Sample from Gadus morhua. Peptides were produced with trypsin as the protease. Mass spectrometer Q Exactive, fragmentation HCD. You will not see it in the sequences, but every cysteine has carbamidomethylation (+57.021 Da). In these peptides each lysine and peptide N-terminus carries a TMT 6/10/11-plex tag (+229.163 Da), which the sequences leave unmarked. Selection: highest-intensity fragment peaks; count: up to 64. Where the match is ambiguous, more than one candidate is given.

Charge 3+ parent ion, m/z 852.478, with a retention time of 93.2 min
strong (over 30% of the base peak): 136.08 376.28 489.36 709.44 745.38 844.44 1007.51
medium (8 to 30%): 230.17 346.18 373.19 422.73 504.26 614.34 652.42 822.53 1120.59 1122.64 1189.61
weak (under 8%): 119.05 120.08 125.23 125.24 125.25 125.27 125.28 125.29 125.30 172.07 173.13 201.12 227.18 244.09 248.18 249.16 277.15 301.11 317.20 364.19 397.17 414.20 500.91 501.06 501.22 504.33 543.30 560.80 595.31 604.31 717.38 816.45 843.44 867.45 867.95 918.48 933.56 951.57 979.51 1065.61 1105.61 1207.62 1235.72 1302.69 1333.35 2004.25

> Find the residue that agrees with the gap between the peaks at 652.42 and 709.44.
gap=57.02; residue=glycine (G); residue mass=57.02

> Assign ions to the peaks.
y1 +K 376.28, y2 +L 489.36, y3 +Y 652.42, y4 +G 709.44, y5 +L 822.53, y6 +E 951.57, y7 +N 1065.61, y8 +G 1122.64, y9 +L 1235.72, b1 +S 317.20, b3 +PE 543.30, b4 +A 614.34, b5 +M 745.38, b6 +V 844.44, b7 +Y 1007.51, b8 +L 1120.59, b9 +S 1207.62, y6-18 933.56, y8-17 1105.61, b9-18 1189.61, b10-18 1302.69, a5 717.38, a6 816.45, a7 979.51, internal GN 172.07, internal LS-28 173.13, internal LS 201.12, internal LL 227.18, internal NE 244.09, internal YL-28 249.16, internal YL 277.15, internal GNE 301.11, internal YLS-18 346.18, internal YLS 364.19, internal LGNE 414.20, immonium Y 136.08, intact tag 230.17

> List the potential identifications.
  SPEAMVYLSLLGNELGYLK, near certain

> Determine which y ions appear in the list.
y1, y2, y3, y4, y5, y6, y7, y8 and y9.